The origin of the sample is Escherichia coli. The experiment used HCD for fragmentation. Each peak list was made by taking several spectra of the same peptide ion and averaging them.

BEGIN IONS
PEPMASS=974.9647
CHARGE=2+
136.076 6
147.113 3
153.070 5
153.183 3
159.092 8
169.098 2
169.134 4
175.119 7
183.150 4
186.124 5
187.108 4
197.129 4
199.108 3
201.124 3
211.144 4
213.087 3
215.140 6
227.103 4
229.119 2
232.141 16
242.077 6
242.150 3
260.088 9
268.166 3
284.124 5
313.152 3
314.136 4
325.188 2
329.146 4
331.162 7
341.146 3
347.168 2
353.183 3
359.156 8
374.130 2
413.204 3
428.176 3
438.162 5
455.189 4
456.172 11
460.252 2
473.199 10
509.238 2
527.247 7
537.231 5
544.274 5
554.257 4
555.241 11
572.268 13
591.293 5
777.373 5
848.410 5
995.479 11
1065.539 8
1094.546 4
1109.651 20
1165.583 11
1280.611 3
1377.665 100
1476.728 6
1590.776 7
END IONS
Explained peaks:
y1: 175.119
y2: 232.141
y3: 347.168
y4: 460.252
y5: 591.293
y6: 777.373
y7: 848.410
y8: 995.479
y9: 1094.546
y10: 1165.583
y11: 1280.611
y12: 1377.665
y13: 1476.728
y14: 1590.776
b3: 260.088
b4: 359.156
b5: 473.199
b6: 572.268
b3-18: 242.077
b4-18: 341.146
b5-18: 455.189
b5-17: 456.172
b6-18: 554.257
b6-17: 555.241
a4: 331.162
a6: 544.274
int VP-28: 169.134
int VP: 197.129
int LD-28: 201.124
int PD: 213.087
int LD: 229.119
int PDA: 284.124
int DVN: 329.146
imm(W): 159.092
Putative peptide: GSDVNVPDAVFAWMLDGR
Match confidence: 0.99
Modifications: none
Elemental formula: C86H129N23O27S
Share of listed intensity explained: 72%
Protein match: Zinc transport protein ZntB (zntB, P64423)
Location: 6-23
Residues whose order the peaks leave open: G1-D3